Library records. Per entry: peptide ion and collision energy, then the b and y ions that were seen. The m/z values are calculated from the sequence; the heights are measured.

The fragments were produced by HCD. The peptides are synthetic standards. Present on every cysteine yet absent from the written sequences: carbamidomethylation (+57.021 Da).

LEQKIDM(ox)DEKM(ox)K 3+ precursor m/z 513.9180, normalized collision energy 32
> 147.113, 16 "y1"
> 211.625, 1 "y3++"
> 243.134, 97 "b2"
> 276.147, 16 "y4++"
> 294.148, 31 "y2"
> 333.660, 1 "y5++"
> 364.203, 4 "b6++"
> 371.193, 10 "b3"
> 407.178, 19 "y6++"
> 422.243, 19 "y3"
> 464.691, 13 "y7++"
> 495.234, 1 "b8++"
> 499.287, 12 "b4"
> 521.233, 18 "y8++"
> 551.286, 24 "y4"
> 585.281, 57 "y9++"
> 612.372, 6 "b5"
> 649.310, 84 "y10++"
> 666.313, 16 "y5"
> 697.321, 6 "b11++"
> 713.831, 100 "y11++"
> 727.398, 10 "b6"
> 813.348, 12 "y6"
> 928.375, 18 "y7"
> 989.461, 4 "b8"
> 1041.459, 16 "y8"
> 1169.554, 3 "y9"

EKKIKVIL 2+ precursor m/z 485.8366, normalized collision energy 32
> 132.102, 71 "y1"
> 245.186, 100 "y2"
> 258.145, 11 "b2"
> 344.254, 6 "y3"
> 357.268, 6 "y6++"
> 363.747, 11 "b6++"
> 386.240, 11 "b3"
> 420.289, 51 "b7++"
> 421.315, 43 "y7++"
> 472.349, 43 "y4"
> 499.324, 26 "b4"
> 585.433, 34 "y5"
> 627.419, 14 "b5"
> 713.528, 77 "y6"
> 726.487, 46 "b6"
> 839.571, 17 "b7"
> 841.623, 3 "y7"

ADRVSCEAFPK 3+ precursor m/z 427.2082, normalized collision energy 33
> 147.113, 14 "y1"
> 172.090, 1 "b3++"
> 187.071, 2 "b2"
> 244.166, 100 "y2"
> 265.140, 4 "b5++"
> 343.172, 17 "b3"
> 345.155, 2 "b6++"
> 376.176, 1 "y6++"
> 391.234, 17 "y3"
> 409.677, 2 "b7++"
> 442.241, 10 "b4"
> 462.271, 17 "y4"
> 529.273, 19 "b5"
> 547.277, 4 "y9++"
> 591.314, 12 "y5"
> 604.790, 8 "y10++"
> 689.304, 10 "b6"
> 751.344, 4 "y6"
> 818.346, 11 "b7"
> 838.376, 2 "y7"
> 889.383, 4 "b8"